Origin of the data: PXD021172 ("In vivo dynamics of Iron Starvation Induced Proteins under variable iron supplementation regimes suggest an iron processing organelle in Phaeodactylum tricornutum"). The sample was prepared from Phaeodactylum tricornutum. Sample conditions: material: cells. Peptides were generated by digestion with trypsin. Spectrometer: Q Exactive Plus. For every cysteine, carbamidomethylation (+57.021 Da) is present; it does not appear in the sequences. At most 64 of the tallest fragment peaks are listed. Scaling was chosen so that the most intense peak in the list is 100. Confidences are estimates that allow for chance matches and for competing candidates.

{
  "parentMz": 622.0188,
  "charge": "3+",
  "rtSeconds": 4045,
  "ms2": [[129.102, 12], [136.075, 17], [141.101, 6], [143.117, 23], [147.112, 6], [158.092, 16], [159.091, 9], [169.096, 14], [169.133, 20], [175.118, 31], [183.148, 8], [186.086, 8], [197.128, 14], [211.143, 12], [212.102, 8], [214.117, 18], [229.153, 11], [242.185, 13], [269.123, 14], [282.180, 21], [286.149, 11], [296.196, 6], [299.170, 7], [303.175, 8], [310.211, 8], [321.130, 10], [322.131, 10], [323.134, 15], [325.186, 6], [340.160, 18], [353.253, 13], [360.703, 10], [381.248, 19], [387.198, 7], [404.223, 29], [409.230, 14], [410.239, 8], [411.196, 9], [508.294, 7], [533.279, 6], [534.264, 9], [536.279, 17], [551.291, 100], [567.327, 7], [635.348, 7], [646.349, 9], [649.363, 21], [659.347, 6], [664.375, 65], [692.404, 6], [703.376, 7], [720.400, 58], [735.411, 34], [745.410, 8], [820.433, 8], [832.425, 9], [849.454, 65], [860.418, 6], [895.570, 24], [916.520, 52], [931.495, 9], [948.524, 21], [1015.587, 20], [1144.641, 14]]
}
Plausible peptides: {"APLVPNGAPVVNALFTQR": "98%"}
Explained intensity: 78% | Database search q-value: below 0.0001 | Taxon: Phaeodactylum tricornutum
Interpreted peaks:
a2 141.101
y1-NH3 158.092
b2 169.096
internal VP-CO 169.133
y1 175.118
internal PL-CO 183.148
internal NA 186.086
internal VP 197.128
internal PL 211.143
internal PN 212.102
internal VN 214.117
internal PNG 269.123
b3 282.180
y2-NH3 286.149
internal PVV 296.196
internal NAL 299.170
y2 303.175
internal PLV 310.211
internal GAPV 325.186
internal PNGA 340.160
a4 353.253
b4 381.248
y3-NH3 387.198
y3 404.223
internal PVVN 410.239
y4-H2O 533.279
y4-NH3 534.264
internal PNGAPV 536.279
y4 551.291
b7 649.363
y5 664.375
a8 692.404
b8-NH3 703.376
b8 720.400
y6 735.411
y7-NH3 832.425
y7 849.454
b10 916.520
y8-NH3 931.495
y8 948.524
b11 1015.587
y10 1144.641